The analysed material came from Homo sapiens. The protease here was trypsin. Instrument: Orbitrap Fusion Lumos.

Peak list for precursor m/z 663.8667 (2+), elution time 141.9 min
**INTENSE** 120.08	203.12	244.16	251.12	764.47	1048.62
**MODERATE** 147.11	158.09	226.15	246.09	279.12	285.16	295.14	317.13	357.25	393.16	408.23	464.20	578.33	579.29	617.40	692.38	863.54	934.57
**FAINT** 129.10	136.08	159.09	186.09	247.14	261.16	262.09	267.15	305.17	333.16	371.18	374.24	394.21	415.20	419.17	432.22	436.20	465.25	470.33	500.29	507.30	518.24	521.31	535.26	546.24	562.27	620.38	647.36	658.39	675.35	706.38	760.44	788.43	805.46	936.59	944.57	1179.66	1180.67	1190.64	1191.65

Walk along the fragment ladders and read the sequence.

For the precursor at m/z 663.8667 in charge state 2+, the neutral mass is 1325.719 Da.

From the C-terminus, the y series, with water plus one proton (19.018) as its origin:
y1 147.11: +128.09 = K
y2 244.16: +97.05 = P
y3 357.25: +113.09 = L/I
y4 470.33: +113.08 = L/I
y5 617.40: +147.07 = F
y6 764.47: +147.07 = F
y7 863.54: +99.07 = V
y8 934.57: +71.03 = A
y9 1048.62: +114.05 = N
y10 1179.66: +131.04 = M
Final y -> MH+: 147.07 = F

Take a proton (1.007) as the start and read the b series from the N-terminus:
b2 279.12: +278.11 = perhaps F + M (order unknown)
b3 393.16: +114.04 = N
b4 464.20: +71.04 = A

FMNAVFFLLPK matches; calculated mass 1325.721 Da. Note that the steps do not separate L from I.

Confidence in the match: 0.99
Marked peaks: a(2) (251.12), y(2) (244.16), immonium F (120.08), y(9) (1048.62), y(6) (764.47), b(3) (393.16), int. FFL (408.23), b(2) (279.12), y(7) (863.54), y(3) (357.25), y(8) (934.57), int. NAV (285.16), int. FF (295.14), b(4) (464.20), y(5) (617.40), int. MN (246.09), y(2)-H2O (226.15), int. MNA (317.13), y(1) (147.11), int. NA-CO (158.09), int. NA (186.09), int. NAVF (432.22), int. VFF (394.21), y(1)-H2O (129.10), int. VFFL (507.30), y(4) (470.33), a(4) (436.20), int. FFLL (521.31), y(10) isotope (1180.67), y(10) (1179.66), int. FF-CO (267.15), int. FL (261.16), int. VF (247.14), int. FLL (374.24), b(5)-NH3 (546.24)